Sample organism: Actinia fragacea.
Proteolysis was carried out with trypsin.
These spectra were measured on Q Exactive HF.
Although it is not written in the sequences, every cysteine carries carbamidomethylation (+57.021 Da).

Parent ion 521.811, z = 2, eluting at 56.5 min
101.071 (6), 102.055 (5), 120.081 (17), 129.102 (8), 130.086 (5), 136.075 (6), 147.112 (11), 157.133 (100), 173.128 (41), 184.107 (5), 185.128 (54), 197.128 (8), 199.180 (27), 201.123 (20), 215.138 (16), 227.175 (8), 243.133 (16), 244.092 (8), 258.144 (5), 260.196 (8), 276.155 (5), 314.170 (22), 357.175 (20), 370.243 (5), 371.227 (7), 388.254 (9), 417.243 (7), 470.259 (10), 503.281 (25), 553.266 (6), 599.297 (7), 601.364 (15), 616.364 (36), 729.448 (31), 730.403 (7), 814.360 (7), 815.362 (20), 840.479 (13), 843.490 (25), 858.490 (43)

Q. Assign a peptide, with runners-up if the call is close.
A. ALEILDQIK
Assignment confidence: 99%

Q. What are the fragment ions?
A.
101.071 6 Imm-Q
102.055 5 Imm-E
120.081 17 ?
129.102 8 y1-H2O+
130.086 5 y1-NH3+
136.075 6 ?
147.112 11 y1+
157.133 100 a2+
173.128 41 ?
184.107 5 ?
185.128 54 b2+
197.128 8 ?
199.180 27 IL-CO internal
201.123 20 ?
215.138 16 LE-CO internal
227.175 8 IL internal
243.133 16 LE internal
244.092 8 DQ internal
258.144 5 ?
260.196 8 y2+
276.155 5 ?
314.170 22 b3+
357.175 20 LDQ internal
370.243 5 y3-H2O+
371.227 7 y3-NH3+
388.254 9 y3+
417.243 7 ?
470.259 10 ILDQ internal
503.281 25 y4+
553.266 6 ?
599.297 7 ?
601.364 15 ?
616.364 36 y5+
729.448 31 y6+
730.403 7 ?
814.360 7 ?
815.362 20 ?
840.479 13 y7-H2O+
843.490 25 ?
858.490 43 y7+
Likely co-fragmented peptide: TVLEALGNVK [z=2] - b2+ 201.123, y4+ 417.243, y6+ 601.364, y7+ 730.403, y8+ 843.490